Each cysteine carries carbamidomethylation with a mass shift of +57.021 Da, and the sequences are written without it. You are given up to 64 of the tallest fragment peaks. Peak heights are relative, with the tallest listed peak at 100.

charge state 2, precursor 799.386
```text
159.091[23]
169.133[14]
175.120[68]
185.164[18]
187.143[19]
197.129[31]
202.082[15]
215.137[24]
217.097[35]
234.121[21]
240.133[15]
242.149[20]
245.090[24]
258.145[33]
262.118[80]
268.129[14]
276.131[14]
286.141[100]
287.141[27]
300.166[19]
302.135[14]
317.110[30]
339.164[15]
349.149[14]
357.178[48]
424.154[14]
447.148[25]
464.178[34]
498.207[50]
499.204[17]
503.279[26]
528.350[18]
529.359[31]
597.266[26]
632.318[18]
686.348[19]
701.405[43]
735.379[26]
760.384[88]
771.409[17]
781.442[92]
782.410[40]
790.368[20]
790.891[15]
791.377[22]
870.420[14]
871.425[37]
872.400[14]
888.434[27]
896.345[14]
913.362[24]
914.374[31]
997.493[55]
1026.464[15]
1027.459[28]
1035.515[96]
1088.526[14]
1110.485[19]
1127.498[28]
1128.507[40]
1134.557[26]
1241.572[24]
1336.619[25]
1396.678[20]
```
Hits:
  FNSDVFQGAENLEK, probability 0.90
Modifications: none
From protein: LRRCT domain-containing protein (A0A8R2HSY4)
Taxon: Bombyx mori
Measured neutral mass: 1596.757 Da
Stretches of unproven order: F1-N2, G8-A9, N11-K14
Explained peaks:
```text
159.091[23] [?]
169.133[14] [?]
175.120[68] [?]
185.164[18] [?]
187.143[19] [?]
197.129[31] [?]
202.082[15] [?]
215.137[24] [?]
217.097[35] [?]
234.121[21] [a2]
240.133[15] [?]
242.149[20] [?]
245.090[24] [b2-NH3]
258.145[33] [y2-H2O]
262.118[80] [b2]
268.129[14] [?]
276.131[14] [?]
286.141[100] [?]
287.141[27] [?]
300.166[19] [?]
302.135[14] [int SDV]
317.110[30] [int NSD]
339.164[15] [int ENL-H2O]
349.149[14] [b3]
357.178[48] [int ENL]
424.154[14] [?]
447.148[25] [b4-NH3]
464.178[34] [b4]
498.207[50] [?]
499.204[17] [?]
503.279[26] [y4]
528.350[18] [?]
529.359[31] [?]
597.266[26] [?]
632.318[18] [y5]
686.348[19] [y6-NH3]
701.405[43] [?]
735.379[26] [?]
760.384[88] [y7]
771.409[17] [?]
781.442[92] [?]
782.410[40] [?]
790.368[20] [parent-H2O++]
790.891[15] [?]
791.377[22] [?]
870.420[14] [y8-H2O]
871.425[37] [y8-NH3]
872.400[14] [?]
888.434[27] [y8]
896.345[14] [?]
913.362[24] [?]
914.374[31] [?]
997.493[55] [?]
1026.464[15] [?]
1027.459[28] [?]
1035.515[96] [y9]
1088.526[14] [?]
1110.485[19] [?]
1127.498[28] [?]
1128.507[40] [?]
1134.557[26] [y10]
1241.572[24] [?]
1336.619[25] [y12]
1396.678[20] [?]
```

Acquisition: Biological source: Bombyx mori. The sample: material: whole animal; time: pupa, day 3 post-pupation; stage: pupa. The protease used was trypsin. The mass spectrometer used was Orbitrap Exploris 480, with HCD as the fragmentation method.